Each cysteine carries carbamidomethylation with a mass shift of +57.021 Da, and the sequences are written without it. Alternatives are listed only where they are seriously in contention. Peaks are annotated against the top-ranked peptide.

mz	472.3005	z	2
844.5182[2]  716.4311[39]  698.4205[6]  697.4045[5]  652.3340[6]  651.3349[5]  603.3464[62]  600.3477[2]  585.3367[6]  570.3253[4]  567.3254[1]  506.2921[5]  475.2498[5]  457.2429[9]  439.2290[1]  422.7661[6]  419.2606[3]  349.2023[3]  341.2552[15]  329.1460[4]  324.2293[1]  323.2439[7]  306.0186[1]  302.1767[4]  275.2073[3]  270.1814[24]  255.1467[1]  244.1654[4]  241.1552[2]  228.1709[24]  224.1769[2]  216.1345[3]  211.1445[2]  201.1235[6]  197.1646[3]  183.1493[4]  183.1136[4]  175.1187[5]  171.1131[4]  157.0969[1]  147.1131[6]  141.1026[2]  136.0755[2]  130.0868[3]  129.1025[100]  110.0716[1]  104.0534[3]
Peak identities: 147.11 y1 +K, 275.21 y2 +K, 419.26 y4 +GS, 506.29 y5 +S, 603.35 y6 +P, 302.18 y6^2, 716.43 y7 +L, 844.52 y8 +K, 422.77 y8^2, 228.17 b2 +VK, 341.26 b3 +L, 129.10 y1-H2O, 130.09 y1-NH3, 585.34 y6-H2O, 698.42 y7-H2O, 211.14 b2-NH3, 323.24 b3-H2O, 324.23 b3-NH3, 216.13 int SK, 329.15 int PSGS, 457.24 int PSGSK
Proposed peptide: VKLPSGSKK, very strong
Calculated monoisotopic mass: 942.5862 Da
Matched intensity: 75%
Backbone bonds with an ion: 7 of 8
Source protein: Large ribosomal subunit protein uL2 (RPL8, P62917)
Protein positions: 148-156
Residues the ladder does not order: G6-S7

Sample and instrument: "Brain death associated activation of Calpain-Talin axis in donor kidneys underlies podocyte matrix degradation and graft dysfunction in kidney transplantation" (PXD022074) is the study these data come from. Species: Homo sapiens. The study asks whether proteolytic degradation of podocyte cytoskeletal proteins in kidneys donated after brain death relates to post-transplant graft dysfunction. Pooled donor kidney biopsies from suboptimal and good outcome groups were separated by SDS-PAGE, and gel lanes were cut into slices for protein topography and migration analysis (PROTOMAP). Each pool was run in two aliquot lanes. Sample details: run type: fraction series; material: kidney cortex biopsy, pooled; fraction: gel slice 17. Proteins were cut into peptides with trypsin. The measurements were made on Q Exactive HF.